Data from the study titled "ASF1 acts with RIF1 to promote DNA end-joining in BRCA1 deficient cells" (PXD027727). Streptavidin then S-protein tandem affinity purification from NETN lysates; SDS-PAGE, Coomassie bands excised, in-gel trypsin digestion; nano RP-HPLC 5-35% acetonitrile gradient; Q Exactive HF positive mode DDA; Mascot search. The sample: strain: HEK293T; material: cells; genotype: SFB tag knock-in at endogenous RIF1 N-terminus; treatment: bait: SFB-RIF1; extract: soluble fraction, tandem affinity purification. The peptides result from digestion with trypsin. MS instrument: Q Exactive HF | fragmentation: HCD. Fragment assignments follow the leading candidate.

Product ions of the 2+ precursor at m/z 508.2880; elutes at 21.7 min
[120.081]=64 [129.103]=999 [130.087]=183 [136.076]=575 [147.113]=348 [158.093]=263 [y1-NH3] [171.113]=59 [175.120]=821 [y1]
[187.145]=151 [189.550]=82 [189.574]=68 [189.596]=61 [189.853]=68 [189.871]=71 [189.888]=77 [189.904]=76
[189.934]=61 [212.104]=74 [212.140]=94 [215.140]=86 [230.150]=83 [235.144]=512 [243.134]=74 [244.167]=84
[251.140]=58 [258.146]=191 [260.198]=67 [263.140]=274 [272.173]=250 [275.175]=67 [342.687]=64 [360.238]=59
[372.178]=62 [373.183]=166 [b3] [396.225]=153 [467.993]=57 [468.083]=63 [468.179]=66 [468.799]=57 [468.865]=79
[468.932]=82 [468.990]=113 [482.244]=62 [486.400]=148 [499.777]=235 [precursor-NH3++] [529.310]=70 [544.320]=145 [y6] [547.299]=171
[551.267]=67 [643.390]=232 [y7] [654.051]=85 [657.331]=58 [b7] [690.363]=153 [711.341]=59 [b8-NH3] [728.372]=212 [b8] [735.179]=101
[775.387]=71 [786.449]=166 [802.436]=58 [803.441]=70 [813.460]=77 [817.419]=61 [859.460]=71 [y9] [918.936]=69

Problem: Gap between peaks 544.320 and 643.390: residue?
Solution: The observed gap, 99.070, agrees with the residue mass of valine (V), 99.068.

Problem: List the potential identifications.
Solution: {"RTDVGAGALR": "secure"}